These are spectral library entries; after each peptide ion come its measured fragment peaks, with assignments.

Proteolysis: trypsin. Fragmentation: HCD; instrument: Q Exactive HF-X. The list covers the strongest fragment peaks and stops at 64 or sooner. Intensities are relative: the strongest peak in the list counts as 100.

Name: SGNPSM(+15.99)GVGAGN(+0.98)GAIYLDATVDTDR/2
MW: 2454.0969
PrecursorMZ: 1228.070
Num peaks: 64
175.121 28 y1
259.106 14 b3
290.150 10 y2
314.120 10 PSM(+15.99)-H2O internal
332.131 13 PSM(+15.99) internal
339.134 7 b4-NH3
389.154 8 PSM(+15.99)G internal
391.199 43 y3
406.182 7
426.166 8 b5-NH3
443.193 6 b5
460.229 16
488.223 31 PSM(+15.99)GV internal
506.227 57 y4
555.192 7
572.220 13 b6-H2O
573.204 11 b6-NH3
590.227 24 b6
605.296 26 y5
616.284 10
647.253 16 b7
682.323 17 b8-CH4SO
706.346 36 y6
718.327 11 a8
728.312 14 b8-H2O
729.298 18 b8-NH3
746.323 75 b8
777.383 60 y7
788.334 14
803.345 12 b9
810.384 6 b10-CH4SO
856.373 10 b10-H2O
857.361 9 b10-NH3
874.383 29 b10
892.412 51 y8
913.395 6 b11-H2O
931.404 10 b11
1005.497 42 y9
1006.971 8 y20^2
1029.479 6
1046.437 8 b12
1058.017 6
1067.023 28 y22-CH4SO^2
1090.017 15 y22-H2O^2
1098.536 6
1099.022 100 y22^2
1100.000 9
1156.496 6
1168.562 74 y10
1174.498 8 b14
1196.074 8 prec-CH4SO^2
1219.070 10 prec-H2O^2
1281.647 25 y11
1287.582 10 b15
1352.687 13 y12
1409.708 49 y13
1524.738 27 y14
1581.761 49 y15
1652.803 15 y16
1691.814 6 y17-H2O
1709.820 76 y17
1808.892 7 y18
1865.922 16 y19
1866.892 9
ID confidence: near certain

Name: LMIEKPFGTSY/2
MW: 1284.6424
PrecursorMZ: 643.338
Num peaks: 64
101.072 4
104.055 6 imm(M)
110.073 4
120.083 24 imm(F)
129.104 17
133.063 14
136.077 19 imm(Y)
147.115 11
165.057 7
169.136 79
175.121 10
182.084 25 y1
187.146 8
201.126 6
211.110 5
215.142 12 IE-CO internal
217.140 100 a2
223.110 5
226.085 5
227.069 9
228.137 20
235.111 23
240.138 6
243.136 6 IE internal
244.096 57
244.168 7
245.135 58 b2
259.111 5
263.106 7
269.117 24 y2
295.186 5
310.180 10
341.224 5
357.181 7
403.212 5
414.279 6
440.220 10
531.299 7
553.303 5
615.365 11 b5
616.353 8
627.304 7
671.311 40 y6
672.306 10
714.435 15
715.426 16
773.429 5
799.409 20 y7
813.386 6
814.443 5
827.522 8
828.510 9
860.464 6
910.437 5 y8-H2O
928.440 13
928.582 11
929.581 22
930.571 8
945.482 6
953.482 9
1024.483 8
1041.525 36
1058.580 8
1172.571 9 y10
ID confidence: near certain